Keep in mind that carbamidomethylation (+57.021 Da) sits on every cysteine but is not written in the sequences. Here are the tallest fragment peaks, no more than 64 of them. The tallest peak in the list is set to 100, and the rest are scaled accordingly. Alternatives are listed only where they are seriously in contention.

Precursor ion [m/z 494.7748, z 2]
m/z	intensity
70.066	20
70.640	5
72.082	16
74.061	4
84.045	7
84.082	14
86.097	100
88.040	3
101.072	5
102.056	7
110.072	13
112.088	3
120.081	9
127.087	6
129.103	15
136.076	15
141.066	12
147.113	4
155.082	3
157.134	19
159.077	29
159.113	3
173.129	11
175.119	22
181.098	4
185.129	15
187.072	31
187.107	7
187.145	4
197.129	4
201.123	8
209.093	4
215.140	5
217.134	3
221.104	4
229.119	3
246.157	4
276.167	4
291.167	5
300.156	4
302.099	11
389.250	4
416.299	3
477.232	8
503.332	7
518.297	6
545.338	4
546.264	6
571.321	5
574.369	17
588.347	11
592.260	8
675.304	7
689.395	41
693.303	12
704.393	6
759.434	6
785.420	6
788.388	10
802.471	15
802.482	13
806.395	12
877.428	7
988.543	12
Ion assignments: 175.119 is y1 +R; 416.299 is y3 +LK; 503.332 is y4 +S; 574.369 is y5 +A; 689.395 is y6 +D; 802.482 is y7 +L; 187.072 is b2 +DA; 300.156 is b3 +L; 88.040 is a1; 159.077 is a2; 988.543 is parent; 84.082 is immonium K-NH3; 86.097 is immonium L/I; 112.088 is immonium R-NH3
Best hit: DALDASLKR
Match confidence: high, 95%
Other candidates: nothing close
Modifications: none | Chemical formula: C41H73N13O15 | Precursor mass error: +0.1 ppm | Matched intensity: 43% | Bond coverage: 6 of 8 | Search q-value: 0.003 | Taxon: Enterobacter cloacae | Stretches of unproven order: D1-A2, L7-K8

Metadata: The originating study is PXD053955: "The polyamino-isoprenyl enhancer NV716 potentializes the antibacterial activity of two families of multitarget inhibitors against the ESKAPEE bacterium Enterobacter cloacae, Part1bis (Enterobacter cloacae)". Species: Enterobacter cloacae. Sample details: strain: ATCC 23355; material: cell lysate; extract: streptavidin enrichment of click-labelled proteins. For digestion, trypsin was used. The instrument was Q Exactive Plus. Fragment m/z values are singly charged equivalents where a charge could be assigned, and as recorded otherwise.